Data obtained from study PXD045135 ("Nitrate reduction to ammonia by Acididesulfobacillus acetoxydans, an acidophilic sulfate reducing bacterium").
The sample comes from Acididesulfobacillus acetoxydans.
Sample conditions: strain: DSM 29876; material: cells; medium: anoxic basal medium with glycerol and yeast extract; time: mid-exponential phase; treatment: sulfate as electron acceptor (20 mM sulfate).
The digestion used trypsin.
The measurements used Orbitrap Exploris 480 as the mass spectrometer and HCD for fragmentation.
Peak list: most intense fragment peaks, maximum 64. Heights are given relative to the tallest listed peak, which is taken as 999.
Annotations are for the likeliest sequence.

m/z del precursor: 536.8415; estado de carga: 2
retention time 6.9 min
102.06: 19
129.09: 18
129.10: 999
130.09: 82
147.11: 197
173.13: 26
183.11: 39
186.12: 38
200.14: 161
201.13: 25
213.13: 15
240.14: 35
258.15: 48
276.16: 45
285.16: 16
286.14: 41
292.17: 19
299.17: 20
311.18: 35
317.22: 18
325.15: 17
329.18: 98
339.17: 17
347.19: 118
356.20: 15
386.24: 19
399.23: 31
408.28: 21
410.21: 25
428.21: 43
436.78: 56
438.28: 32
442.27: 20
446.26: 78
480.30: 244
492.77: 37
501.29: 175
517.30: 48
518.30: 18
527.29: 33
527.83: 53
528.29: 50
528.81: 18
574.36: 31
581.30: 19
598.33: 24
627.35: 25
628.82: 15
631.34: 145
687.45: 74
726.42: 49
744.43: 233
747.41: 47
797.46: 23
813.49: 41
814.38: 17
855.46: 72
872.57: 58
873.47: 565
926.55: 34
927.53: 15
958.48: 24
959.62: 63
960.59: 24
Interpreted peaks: y1 +K = 147.11 | y3 +GI = 317.22 | y4 +E = 446.26 | y5 +K = 574.36 | y6 +I = 687.45 | y7^2 +K = 408.28 | y8 +G = 872.57 | y8^2 = 436.78 | y9^2 +S = 480.30 | b2 +IS = 201.13 | b3 +G = 258.15 | b4 +K = 386.24 | b8 = 813.49 | y1-H2O = 129.10 | y1-NH3 = 130.09 | b2-H2O = 183.11 | b3-H2O = 240.14 | a2 = 173.13 | imm(E) = 102.06
Suggested sequence: ISGKIKEGIK, probability 0.99
Modified residues: none
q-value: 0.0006
Protein: Control of competence regulator ComK, YlbF/YmcA (DEACI_0469, A0A8S0X373)
Precursor neutral mass: 1071.668 Da
Order not shown by the fragments: none
Probably co-isolated: AKELNAVAEK [z=2] - b2 = 200.14 | y2 = 276.16 | b3 = 329.18 | y3 = 347.19 | y5 = 517.30 | b6 = 627.35 | y6 = 631.34 | b7 = 726.42 | y7 = 744.43 | b8 = 797.46 | y8 = 873.47